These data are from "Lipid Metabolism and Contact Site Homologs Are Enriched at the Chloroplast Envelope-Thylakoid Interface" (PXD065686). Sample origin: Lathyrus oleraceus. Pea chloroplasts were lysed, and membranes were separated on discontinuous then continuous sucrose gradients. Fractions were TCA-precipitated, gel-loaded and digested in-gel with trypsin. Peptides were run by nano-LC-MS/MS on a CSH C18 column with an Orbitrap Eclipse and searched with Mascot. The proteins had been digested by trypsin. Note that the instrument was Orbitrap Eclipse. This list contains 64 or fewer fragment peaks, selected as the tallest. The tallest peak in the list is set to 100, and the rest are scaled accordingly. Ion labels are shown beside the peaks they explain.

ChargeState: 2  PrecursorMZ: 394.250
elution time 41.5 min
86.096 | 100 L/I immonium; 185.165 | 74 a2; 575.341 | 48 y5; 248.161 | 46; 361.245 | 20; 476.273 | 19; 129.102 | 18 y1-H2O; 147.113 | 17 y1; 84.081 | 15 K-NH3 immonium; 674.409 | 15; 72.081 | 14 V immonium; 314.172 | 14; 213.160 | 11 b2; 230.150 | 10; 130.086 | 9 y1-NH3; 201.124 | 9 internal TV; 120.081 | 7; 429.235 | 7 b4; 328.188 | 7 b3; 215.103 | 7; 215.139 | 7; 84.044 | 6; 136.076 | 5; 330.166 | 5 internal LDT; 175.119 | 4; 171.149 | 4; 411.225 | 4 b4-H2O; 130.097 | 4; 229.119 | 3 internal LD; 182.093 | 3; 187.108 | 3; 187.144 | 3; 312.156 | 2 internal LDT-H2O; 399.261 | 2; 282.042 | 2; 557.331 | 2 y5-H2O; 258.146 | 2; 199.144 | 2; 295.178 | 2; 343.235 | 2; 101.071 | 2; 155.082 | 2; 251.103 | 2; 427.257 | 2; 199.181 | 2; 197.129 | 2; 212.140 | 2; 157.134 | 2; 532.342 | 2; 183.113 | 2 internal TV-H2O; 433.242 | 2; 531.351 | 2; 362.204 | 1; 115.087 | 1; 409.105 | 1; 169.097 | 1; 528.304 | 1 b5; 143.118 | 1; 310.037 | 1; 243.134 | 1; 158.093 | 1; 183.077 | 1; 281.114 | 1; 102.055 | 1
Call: VLDTVLK (prob. 90%)
Mods: none; Chemical formula: C36H66N8O11; Calculated mass: 786.4851 Da; Matched intensity: 61%; Bond coverage: 5 of 6; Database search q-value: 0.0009; Order not shown by the fragments: V1-L2